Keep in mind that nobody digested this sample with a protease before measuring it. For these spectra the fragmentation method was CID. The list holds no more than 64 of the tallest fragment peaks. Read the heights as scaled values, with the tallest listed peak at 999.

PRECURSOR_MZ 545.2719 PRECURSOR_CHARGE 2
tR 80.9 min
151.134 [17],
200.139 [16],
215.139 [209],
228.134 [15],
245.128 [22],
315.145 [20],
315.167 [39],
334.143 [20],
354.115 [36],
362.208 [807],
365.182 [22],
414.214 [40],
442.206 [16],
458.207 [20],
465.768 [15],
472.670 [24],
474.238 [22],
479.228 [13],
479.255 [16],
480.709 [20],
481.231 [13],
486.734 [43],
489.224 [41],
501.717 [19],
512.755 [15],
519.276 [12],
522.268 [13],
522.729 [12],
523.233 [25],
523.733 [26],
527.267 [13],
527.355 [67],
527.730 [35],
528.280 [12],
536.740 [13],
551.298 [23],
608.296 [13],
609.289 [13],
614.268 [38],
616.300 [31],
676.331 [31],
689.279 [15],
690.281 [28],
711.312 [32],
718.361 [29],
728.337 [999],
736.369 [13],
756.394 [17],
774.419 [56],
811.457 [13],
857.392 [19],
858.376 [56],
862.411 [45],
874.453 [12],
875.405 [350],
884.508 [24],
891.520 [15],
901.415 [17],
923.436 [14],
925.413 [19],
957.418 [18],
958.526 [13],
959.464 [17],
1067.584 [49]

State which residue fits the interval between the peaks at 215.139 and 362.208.
The step is 147.069; phenylalanine (F) has residue mass 147.068 and matches it.

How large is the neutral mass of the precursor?
Take the m/z, subtract 1.00728, multiply what remains by 2, and you get 1088.529 Da.

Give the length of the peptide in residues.
It contains 9 residues.

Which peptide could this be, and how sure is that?
  NIWQGEFPV (99%)

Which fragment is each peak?
a(2) 200.14, y(2) 215.14, b(2) 228.13, FP internal 245.13, WQ internal 315.15, GEF internal 334.14, y(3) 362.21, b(3) 414.21, y(6) 676.33, b(6)-NH3 711.31, b(6) 728.34, b(7)-H2O 857.39, b(7)-NH3 858.38, y(7) 862.41, b(7) 875.41